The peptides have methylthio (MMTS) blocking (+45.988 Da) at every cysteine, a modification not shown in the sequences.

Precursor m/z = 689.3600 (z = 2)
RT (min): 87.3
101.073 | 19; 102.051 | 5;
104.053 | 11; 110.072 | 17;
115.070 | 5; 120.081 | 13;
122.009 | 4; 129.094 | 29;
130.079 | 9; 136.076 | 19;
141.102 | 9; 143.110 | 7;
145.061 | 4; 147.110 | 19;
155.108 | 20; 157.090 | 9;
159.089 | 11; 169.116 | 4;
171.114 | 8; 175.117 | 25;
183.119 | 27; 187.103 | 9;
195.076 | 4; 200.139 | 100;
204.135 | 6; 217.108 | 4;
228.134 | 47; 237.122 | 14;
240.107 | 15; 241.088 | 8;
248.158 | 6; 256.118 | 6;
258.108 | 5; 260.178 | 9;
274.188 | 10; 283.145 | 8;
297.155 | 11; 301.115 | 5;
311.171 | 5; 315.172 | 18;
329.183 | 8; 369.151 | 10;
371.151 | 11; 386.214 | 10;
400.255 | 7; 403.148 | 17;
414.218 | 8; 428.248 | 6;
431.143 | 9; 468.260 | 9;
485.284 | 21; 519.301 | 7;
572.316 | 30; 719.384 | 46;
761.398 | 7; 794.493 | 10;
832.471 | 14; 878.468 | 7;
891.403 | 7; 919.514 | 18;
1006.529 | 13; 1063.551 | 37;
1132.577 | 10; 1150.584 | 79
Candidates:
* NLSGSSLFSPVNR (high, 99%)
Elemental formula: C59H96N18O20
Mass error: +0.4 ppm
Explained intensity: 48%
Bonds covered: 8 of 12
Protein match: Nuclear pore complex protein Nup98-Nup96 (NUP98, A0A8V0XI70)
Species: Gallus gallus
Precursor neutral mass: 1376.705 Da
Residues whose order the peaks leave open: N1-L2, P10-N12
Peak annotations:
101.073 | 19 (n/a); 102.051 | 5 (n/a);
104.053 | 11 (n/a); 110.072 | 17 (n/a);
115.070 | 5 (n/a); 120.081 | 13 (immonium F);
122.009 | 4 (n/a); 129.094 | 29 (n/a);
130.079 | 9 (n/a); 136.076 | 19 (n/a);
141.102 | 9 (n/a); 143.110 | 7 (n/a);
145.061 | 4 (int. SG); 147.110 | 19 (n/a);
155.108 | 20 (n/a); 157.090 | 9 (n/a);
159.089 | 11 (n/a); 169.116 | 4 (n/a);
171.114 | 8 (n/a); 175.117 | 25 (y1+);
183.119 | 27 (n/a); 187.103 | 9 (n/a);
195.076 | 4 (n/a); 200.139 | 100 (a2+);
204.135 | 6 (n/a); 217.108 | 4 (n/a);
228.134 | 47 (b2+); 237.122 | 14 (n/a);
240.107 | 15 (n/a); 241.088 | 8 (n/a);
248.158 | 6 (n/a); 256.118 | 6 (n/a);
258.108 | 5 (n/a); 260.178 | 9 (n/a);
274.188 | 10 (n/a); 283.145 | 8 (n/a);
297.155 | 11 (b3-H2O+); 301.115 | 5 (n/a);
311.171 | 5 (int. PVN); 315.172 | 18 (n/a);
329.183 | 8 (n/a); 369.151 | 10 (n/a);
371.151 | 11 (n/a); 386.214 | 10 (n/a);
400.255 | 7 (n/a); 403.148 | 17 (n/a);
414.218 | 8 (n/a); 428.248 | 6 (n/a);
431.143 | 9 (n/a); 468.260 | 9 (y4-NH3+);
485.284 | 21 (y4+); 519.301 | 7 (n/a);
572.316 | 30 (y5+); 719.384 | 46 (y6+);
761.398 | 7 (n/a); 794.493 | 10 (n/a);
832.471 | 14 (y7+); 878.468 | 7 (n/a);
891.403 | 7 (n/a); 919.514 | 18 (n/a);
1006.529 | 13 (y9+); 1063.551 | 37 (y10+);
1132.577 | 10 (y11-H2O+); 1150.584 | 79 (y11+)

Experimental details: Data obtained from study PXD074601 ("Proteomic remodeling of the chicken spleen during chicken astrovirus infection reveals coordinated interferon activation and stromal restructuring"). Sample origin: Gallus gallus. Experimental condition: strain: specific-pathogen-free White Leghorn; material: spleen; time: 4 days post-infection. The peptides come from proteins digested with trypsin. For these measurements the instrument was Q Exactive.